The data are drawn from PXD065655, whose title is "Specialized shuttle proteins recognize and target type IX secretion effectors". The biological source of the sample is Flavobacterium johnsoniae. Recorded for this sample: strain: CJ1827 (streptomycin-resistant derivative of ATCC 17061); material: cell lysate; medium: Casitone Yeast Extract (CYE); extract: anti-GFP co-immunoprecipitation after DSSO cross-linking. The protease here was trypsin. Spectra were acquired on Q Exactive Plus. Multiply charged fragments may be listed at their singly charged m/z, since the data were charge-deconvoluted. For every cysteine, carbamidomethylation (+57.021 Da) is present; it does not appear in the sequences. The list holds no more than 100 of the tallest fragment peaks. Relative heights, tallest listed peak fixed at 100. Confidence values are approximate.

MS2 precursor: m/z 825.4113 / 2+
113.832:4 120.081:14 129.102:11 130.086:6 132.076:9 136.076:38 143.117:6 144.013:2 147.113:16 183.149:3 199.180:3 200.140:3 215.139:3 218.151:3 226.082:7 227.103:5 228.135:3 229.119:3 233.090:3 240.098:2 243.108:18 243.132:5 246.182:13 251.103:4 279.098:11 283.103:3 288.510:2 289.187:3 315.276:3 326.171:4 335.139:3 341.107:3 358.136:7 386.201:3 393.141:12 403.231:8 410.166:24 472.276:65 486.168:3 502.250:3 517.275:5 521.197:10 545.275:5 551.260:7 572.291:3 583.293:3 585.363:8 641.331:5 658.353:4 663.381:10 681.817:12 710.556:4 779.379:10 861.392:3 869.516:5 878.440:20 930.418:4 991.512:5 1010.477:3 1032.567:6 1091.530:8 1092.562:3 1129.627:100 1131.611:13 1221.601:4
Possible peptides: {"YDNQPYGNILPEVK": "99%"}
Modified residues: none
Formula: C75H112N18O24
Monoisotopic mass: 1648.8097 Da
Precursor error: -1.0 ppm
Neutral mass: 1648.808 Da
Order not shown by the fragments: Y1-D2, G7-I9, P11-E12
Fragment ions: {"y1-18": 129.102, "y1-17": 130.086, "Y immonium": 136.076, "y1": 147.113, "internal NI-28": 200.140, "internal PE": 227.103, "internal NI": 228.135, "internal EV": 229.119, "internal NQ": 243.108, "y2": 246.182, "a2": 251.103, "b2": 279.098, "internal PEV": 326.171, "internal DNQ": 358.136, "b3": 393.141, "y4": 472.276, "b4": 521.197, "internal PYGNI": 545.275, "y5": 585.363, "internal PYGNIL": 658.353, "y8": 869.516, "y9": 1032.567, "y10": 1129.627}